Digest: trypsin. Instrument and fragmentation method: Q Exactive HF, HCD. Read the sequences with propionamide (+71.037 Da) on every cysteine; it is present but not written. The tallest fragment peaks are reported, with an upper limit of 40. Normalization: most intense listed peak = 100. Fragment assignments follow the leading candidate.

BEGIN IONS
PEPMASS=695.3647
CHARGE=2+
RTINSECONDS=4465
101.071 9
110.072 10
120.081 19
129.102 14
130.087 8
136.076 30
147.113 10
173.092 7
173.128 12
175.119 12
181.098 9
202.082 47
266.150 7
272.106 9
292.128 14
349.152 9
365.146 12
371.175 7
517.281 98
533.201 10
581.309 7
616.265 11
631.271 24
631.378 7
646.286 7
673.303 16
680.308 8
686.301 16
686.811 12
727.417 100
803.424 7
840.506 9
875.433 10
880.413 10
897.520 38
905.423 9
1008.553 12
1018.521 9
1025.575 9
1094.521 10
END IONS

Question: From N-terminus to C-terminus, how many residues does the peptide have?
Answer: Number of residues: 12.

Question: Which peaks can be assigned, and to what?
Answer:
101.071: immonium Q
129.102: y1-18
130.087: y1-17
136.076: immonium Y
147.113: y1
202.082: b2
272.106: internal-PC
292.128: internal-YQ
349.152: internal-YQG
365.146: b3
371.175: internal-PCV
517.281: y4
533.201: b5-17
581.309: internal-PLPCV
646.286: b6-17
727.417: y6
840.506: y7
897.520: y8
1008.553: y9-17
1025.575: y9

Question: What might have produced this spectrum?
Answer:
* SNYQGLPLPCVK - near certain

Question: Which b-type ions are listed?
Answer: b2 and b3.

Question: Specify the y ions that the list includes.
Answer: y1, y4, y6, y7, y8 and y9.

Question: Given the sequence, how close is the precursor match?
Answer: Calc. m/z 695.3634, error +1.9 ppm.